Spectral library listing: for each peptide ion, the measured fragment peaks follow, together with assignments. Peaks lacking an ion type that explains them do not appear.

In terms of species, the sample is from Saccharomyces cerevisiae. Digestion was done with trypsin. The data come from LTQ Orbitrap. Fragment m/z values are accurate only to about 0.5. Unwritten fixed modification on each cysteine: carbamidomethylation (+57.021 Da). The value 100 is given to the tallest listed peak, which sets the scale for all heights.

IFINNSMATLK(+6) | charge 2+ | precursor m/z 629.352
• 233.10	14.2 (a2+)
• 261.07	22.1 (b2+)
• 438.38	7.0 (y4+)
• 499.31	20.7 (y9++)
• 569.45	8.6 (y5+)
• 572.76	12.6 (y10++)
• 620.49	62.3 (precursor-H2O++)
• 656.50	10.2 (y6+)
• 770.44	15.5 (y7+)
• 874.50	5.1 (b8-NH3+)
• 884.41	53.3 (y8+)
• 980.48	7.2 (y9-NH3+)
• 997.46	100.0 (y9+)
Estimated probability: 0.99

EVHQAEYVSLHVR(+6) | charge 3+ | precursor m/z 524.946
• 309.32	13.7 (y5++)
• 440.23	15.5 (y7++)
• 449.02	45.2 (y11+++)
• 476.16	19.3 (b4-H2O+ or y12-H2O+++)
• 478.71	8.5 (b8++)
• 482.24	13.5 (y12+++)
• 494.16	25.1 (b4+)
• 512.32	43.3 (y4-H2O+)
• 513.28	100.0 (b9-H2O++ or y4-NH3+)
• 530.38	10.7 (y4+)
• 540.17	10.8 (y9++)
• 604.50	17.9 (y10++)
• 617.49	48.4 (y5+)
• 618.44	6.8 (y5+ 13C)
• 672.89	9.1 (y11++)
• 676.30	23.0 (b6-H2O+)
• 677.23	8.1 (b6-H2O+ 13C)
• 716.42	8.8 (y6+)
• 938.33	7.0 (b8-H2O+)
Estimated probability: 0.99

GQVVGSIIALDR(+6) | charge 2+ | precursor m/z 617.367
• 285.09	24.0 (b3+)
• 384.22	15.1 (b4+)
• 409.23	21.8 (y3+)
• 480.36	32.8 (y4+)
• 593.43	50.8 (y5+)
• 607.90	75.0 (precursor-H2O++)
• 641.34	16.9 (b7+)
• 706.57	10.2 (y6+)
• 793.43	18.9 (y7+)
• 825.51	13.8 (b9+)
• 850.54	100.0 (y8+)
• 949.59	69.8 (y9+)
• 1048.66	24.6 (y10+)
Estimated probability: 0.99

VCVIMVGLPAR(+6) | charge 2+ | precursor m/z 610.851
• 359.29	6.6 (b3+)
• 462.32	13.7 (y4+)
• 519.23	33.4 (y5+)
• 561.59	12.6 (y10++)
• 601.76	100.0 (precursor-H2O++)
• 603.28	10.6 (b5+)
• 684.32	12.6 (b6-H2O+)
• 702.45	11.7 (b6+)
• 749.53	20.0 (y7+)
• 759.40	20.6 (b7+)
• 760.46	10.5 (b7+ 13C)
• 862.61	18.2 (y8+)
Estimated probability: 0.99